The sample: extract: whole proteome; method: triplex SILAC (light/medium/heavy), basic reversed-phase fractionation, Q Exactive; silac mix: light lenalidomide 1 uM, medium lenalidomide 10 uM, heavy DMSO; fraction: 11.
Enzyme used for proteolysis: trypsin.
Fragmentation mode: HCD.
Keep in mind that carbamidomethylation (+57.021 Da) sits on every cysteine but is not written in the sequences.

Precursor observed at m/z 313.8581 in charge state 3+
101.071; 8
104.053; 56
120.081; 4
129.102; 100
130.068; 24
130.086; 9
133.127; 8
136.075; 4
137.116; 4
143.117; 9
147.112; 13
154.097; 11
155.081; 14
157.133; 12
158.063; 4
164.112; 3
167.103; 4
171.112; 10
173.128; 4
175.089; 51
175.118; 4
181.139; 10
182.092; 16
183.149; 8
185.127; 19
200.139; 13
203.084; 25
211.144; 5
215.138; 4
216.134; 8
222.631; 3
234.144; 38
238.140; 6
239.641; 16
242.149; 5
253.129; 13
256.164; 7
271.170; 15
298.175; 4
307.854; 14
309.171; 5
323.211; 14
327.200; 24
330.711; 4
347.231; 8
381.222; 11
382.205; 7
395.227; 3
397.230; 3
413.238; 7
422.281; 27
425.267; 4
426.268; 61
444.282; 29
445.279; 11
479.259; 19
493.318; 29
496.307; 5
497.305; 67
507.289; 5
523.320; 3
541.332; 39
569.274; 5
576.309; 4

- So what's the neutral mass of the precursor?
  In daltons, 938.552, from (m/z − 1.00728) × 3.

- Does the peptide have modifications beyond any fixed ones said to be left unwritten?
  Negative.

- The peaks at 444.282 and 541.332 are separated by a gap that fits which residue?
  The residue matching the gap of 97.050 is proline (P), residue mass 97.053.

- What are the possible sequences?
  QAAKPPISK (prob. 99%)

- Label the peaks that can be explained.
  101.071: a1
129.102: y1-H2O
130.086: y1-NH3
147.112: y1
182.092: b2-H2O
216.134: y2-H2O
234.144: y2
239.641: b5-H2O^2+
253.129: b3-H2O
271.170: y5^2+
298.175: internal-PIS
307.854: precursor-H2O^3+
347.231: y3
381.222: b4-H2O
382.205: b4-NH3
395.227: internal-PPIS
397.230: b8^2+
426.268: y4-H2O
444.282: y4
479.259: b5-NH3
523.320: y5-H2O
541.332: y5
576.309: b6-NH3

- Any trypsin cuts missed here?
  Zero.

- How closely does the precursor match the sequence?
  The m/z calculates to 313.8589, so the error is -2.6 ppm.

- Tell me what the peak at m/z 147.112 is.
  Assignment for m/z 147.112: y1, i.e. the last residue (K), charge 1+.

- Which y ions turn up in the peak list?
  y1, y2, y3, y4 and y5.